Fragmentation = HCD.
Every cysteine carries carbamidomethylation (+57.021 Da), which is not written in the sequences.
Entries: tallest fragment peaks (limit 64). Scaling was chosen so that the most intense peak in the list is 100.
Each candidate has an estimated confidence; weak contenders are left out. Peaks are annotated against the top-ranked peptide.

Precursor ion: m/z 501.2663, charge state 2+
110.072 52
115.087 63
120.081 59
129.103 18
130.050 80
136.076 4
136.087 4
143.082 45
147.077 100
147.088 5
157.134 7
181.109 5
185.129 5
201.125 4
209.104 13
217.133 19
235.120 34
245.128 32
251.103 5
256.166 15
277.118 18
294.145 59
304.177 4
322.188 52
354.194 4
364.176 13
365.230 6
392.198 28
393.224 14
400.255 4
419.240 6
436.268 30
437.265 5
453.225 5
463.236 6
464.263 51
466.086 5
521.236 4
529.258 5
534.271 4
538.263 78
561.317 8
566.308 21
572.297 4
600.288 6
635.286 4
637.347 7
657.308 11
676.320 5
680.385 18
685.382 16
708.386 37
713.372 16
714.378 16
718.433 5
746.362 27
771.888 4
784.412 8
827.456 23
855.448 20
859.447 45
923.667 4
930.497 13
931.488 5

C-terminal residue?
Glutamine, symbol Q.

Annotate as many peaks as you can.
{"y1": 147.077, "y2": 294.145, "y4": 538.263, "y6": 746.362, "y7": 859.447, "b2": 143.082, "b3": 256.166, "b5": 464.263, "b6": 561.317, "b7": 708.386, "b8": 855.448, "y1-NH3": 130.050, "y2-NH3": 277.118, "y4-NH3": 521.236, "a2": 115.087, "a5": 436.268, "a7": 680.385, "a8": 827.456, "internal AL-CO": 157.134, "internal AH-CO": 181.109, "internal AL": 185.129, "internal AH": 209.104, "internal PF-CO": 217.133, "internal HP": 235.120, "internal PF": 245.128, "internal LAH": 322.188, "internal PFF": 392.198, "internal ALAH": 393.224, "internal LAHP": 419.240, "internal AHPF": 453.225, "internal HPFF": 529.258, "imm H": 110.072, "imm F": 120.081}

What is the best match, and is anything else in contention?
AALAHPFFQ (prob. 0.99)

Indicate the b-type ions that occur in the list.
b2, b3, b5, b6, b7 and b8.